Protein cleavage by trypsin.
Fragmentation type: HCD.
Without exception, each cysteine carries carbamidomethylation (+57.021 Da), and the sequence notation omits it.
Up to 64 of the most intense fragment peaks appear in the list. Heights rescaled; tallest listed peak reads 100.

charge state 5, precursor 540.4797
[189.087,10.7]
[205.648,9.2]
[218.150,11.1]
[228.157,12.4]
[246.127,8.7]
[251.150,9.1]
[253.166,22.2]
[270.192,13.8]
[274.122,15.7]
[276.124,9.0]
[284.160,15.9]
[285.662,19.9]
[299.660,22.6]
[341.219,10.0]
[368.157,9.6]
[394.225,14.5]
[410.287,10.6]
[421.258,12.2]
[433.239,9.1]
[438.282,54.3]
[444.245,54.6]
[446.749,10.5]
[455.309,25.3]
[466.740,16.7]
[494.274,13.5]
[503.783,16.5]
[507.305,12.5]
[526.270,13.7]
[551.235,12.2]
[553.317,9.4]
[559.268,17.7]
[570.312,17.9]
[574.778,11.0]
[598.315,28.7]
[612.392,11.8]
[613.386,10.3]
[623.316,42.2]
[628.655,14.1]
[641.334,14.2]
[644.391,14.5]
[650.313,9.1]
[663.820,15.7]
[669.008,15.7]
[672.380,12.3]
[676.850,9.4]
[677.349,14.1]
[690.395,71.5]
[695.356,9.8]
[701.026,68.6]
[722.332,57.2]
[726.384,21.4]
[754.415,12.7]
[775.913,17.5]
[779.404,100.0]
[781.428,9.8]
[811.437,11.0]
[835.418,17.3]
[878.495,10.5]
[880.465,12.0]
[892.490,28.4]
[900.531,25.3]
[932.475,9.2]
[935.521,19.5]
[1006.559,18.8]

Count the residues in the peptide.
Residue count: 25.

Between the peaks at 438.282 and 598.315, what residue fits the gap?
With a residue mass of 160.031, cysteine (C) with carbamidomethylation matches the gap of 160.033.

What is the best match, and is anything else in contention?
LRPACPGGMHAVVSCVAGPHFRPPK
Certainty: 0.99

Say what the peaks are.
b2-NH3+ 253.166
b2+ 270.192
b5++ 299.660
y3+ 341.219
a4+ 410.287
b4-NH3+ 421.258
b4+ 438.282
y9++ 503.783
int PGGMHA 551.235
y10++ 553.317
b11++ 574.778
b5+ 598.315
y5+ 644.391
y12++ 676.850
b6-H2O+ 677.349
y20+++ 701.026
y13++ 726.384
y14++ 775.913
y15++ 811.437
y7+ 878.495
y8+ 935.521
y9+ 1006.559

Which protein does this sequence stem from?
Lysyl oxidase homolog 4 (LOXL4, Q96JB6), residues 272 to 296.